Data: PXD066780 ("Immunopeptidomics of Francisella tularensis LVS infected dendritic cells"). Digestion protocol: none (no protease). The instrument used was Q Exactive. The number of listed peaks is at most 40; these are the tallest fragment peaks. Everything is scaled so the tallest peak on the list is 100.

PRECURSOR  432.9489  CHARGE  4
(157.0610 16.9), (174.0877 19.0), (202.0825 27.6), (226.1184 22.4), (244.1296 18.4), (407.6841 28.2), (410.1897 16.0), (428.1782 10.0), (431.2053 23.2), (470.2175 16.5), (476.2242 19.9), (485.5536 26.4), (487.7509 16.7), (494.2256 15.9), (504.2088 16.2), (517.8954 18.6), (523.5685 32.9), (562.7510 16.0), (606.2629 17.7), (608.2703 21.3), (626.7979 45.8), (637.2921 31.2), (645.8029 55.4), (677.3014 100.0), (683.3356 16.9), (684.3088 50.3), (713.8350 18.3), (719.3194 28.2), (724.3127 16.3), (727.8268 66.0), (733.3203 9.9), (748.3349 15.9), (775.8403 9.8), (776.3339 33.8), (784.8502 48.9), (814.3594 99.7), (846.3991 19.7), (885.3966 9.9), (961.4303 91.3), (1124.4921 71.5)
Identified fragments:
- b2 +NS, 202.0825
- b5 +DKY, 608.2703
- b11^2, 645.8029
- b13^2 +YD, 784.8502
- b13^3, 523.5685
- y7-H2O, 748.3349
- y8-H2O^2, 410.1897
- b4-NH3, 428.1782
- b11-NH3^2, 637.2921
- b13-H2O^2, 775.8403
- b13-NH3^2, 776.3339
- a2, 174.0877
- internal-SDKY, 494.2256
Potential peptides: {"NSDKYFHARGNYDAA": "90%"}
Mods: none
Precursor mass error: +0.7 ppm
Cleavages seen: 4 of 14
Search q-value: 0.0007
Precursor neutral mass: 1727.766 Da